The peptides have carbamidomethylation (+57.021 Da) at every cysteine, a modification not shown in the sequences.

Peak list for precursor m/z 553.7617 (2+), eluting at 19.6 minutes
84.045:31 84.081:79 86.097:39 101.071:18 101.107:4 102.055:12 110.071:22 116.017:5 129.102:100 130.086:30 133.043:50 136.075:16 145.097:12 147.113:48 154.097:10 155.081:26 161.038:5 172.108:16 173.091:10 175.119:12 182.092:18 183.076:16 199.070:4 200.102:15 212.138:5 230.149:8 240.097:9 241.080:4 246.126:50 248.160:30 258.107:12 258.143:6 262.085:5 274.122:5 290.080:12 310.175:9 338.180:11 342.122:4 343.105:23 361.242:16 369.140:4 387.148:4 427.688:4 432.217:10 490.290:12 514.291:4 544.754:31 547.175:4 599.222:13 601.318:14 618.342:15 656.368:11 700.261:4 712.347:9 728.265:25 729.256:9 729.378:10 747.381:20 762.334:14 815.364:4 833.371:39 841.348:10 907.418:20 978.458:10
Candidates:
1) QACEQELTK 99%
PTMs: only the fixed ones; Formula: C44H75N13O18S; Precursor mass error: +1.3 ppm; Explained intensity: 72%; Cleavages seen: 8 of 8; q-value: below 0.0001; Organism: Mytilus edulis; Measured neutral mass: 1105.509 Da
Identified fragments:
m/z 129.102: y1-H2O+
m/z 84.081: Imm-K-NH3
m/z 133.043: Imm-C(cam)
m/z 147.113: y1+
m/z 86.097: Imm-L/I
m/z 84.045: Imm-E-H2O
m/z 544.754: prec-H2O++
m/z 130.086: y1-NH3+
m/z 248.160: y2+
m/z 728.265: b6-H2O+
m/z 343.105: b3-NH3+
m/z 907.418: y7+
m/z 747.381: y6+
m/z 101.071: a1+
m/z 182.092: b2-H2O+
m/z 361.242: y3+
m/z 172.108: a2+
m/z 183.076: b2-NH3+
m/z 200.102: b2+
m/z 618.342: y5+
m/z 601.318: y5-NH3+
m/z 599.222: b5-H2O+
m/z 102.055: Imm-E
m/z 490.290: y4+
m/z 258.107: int(EQ)
m/z 290.080: int(CE)
m/z 729.378: y6-H2O+
m/z 841.348: b7-H2O+
m/z 978.458: y8+
m/z 240.097: int(EQ-H2O)
m/z 729.256: b6-NH3+
m/z 230.149: y2-H2O+
m/z 262.085: int(CE-CO)
m/z 369.140: int(EQE-H2O)
m/z 101.107: Imm-K
m/z 387.148: int(EQE)
m/z 342.122: b3-H2O+
m/z 547.175: int(CEQE)

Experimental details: Species of origin: Mytilus edulis. Enzymatic digestion was performed using trypsin. Acquired on Q Exactive.